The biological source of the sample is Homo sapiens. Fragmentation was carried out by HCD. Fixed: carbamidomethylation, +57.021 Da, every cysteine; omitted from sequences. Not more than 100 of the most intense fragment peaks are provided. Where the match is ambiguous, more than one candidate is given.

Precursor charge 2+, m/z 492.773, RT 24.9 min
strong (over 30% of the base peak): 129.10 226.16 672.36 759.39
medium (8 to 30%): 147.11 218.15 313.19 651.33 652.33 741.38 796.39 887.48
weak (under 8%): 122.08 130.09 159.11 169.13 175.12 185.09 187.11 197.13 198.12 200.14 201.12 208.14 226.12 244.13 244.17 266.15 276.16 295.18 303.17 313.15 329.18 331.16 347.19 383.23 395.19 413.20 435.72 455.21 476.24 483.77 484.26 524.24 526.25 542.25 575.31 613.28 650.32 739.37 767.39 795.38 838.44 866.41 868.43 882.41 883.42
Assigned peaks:
mz,ion
129.10,y1-H2O
130.09,y1-NH3
147.11,y1
169.13,int(PV-CO)
185.09,int(SP)
197.13,int(PV)
200.14,y2-H2O
201.12,y2-NH3
208.14,b2-H2O
218.15,y2
226.16,b2
295.18,b3-H2O
313.19,b3
329.18,y3-H2O
347.19,y3
413.20,int(SPVE)
455.21,int(PVEE)
476.24,y4
483.77,p-H2O²⁺
484.26,p-NH3²⁺
526.25,int(PVEEA)
575.31,y5
672.36,y6
741.38,y7-H2O
759.39,y7
767.39,b7
838.44,b8
887.48,y8
Candidates:
* PKSPVEEAK (99%)
Molecular formula: C43H73N11O15
Source protein: Neurofilament medium polypeptide (NEFM, P07197)
Order taken from the database: none